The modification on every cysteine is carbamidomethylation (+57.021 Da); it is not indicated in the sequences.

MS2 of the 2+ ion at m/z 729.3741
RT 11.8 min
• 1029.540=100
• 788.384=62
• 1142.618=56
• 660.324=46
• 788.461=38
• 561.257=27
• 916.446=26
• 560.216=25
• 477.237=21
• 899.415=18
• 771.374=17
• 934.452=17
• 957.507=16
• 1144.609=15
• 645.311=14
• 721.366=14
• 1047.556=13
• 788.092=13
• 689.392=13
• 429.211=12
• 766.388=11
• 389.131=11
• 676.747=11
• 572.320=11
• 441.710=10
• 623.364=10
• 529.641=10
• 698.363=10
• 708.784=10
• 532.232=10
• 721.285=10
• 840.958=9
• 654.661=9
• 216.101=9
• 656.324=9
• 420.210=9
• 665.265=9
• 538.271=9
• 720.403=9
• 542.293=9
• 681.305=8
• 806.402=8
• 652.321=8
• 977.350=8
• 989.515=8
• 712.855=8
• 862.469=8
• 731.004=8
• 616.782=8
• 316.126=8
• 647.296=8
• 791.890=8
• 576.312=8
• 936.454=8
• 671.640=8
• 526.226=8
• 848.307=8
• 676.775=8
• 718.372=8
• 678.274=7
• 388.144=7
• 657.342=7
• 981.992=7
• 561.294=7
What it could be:
  WELLQQVN[Ammonia-loss]TSTR [likely, 70%]
Observed mass: 1456.734 Da
Annotated peaks:
  561.26 y5
  660.32 y6
  788.38 y7
  916.45 y8
  1029.54 y9
  1142.62 y10
  316.13 b2
  429.21 b3
  542.29 b4
  899.42 y8-NH3

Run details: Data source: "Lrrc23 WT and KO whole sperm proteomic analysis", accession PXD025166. organism=Mus musculus. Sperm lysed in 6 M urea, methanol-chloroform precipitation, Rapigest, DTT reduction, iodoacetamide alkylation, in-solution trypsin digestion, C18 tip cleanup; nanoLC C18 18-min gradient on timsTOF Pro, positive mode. enzyme=trypsin. MS/MS acquired on timsTOF Pro.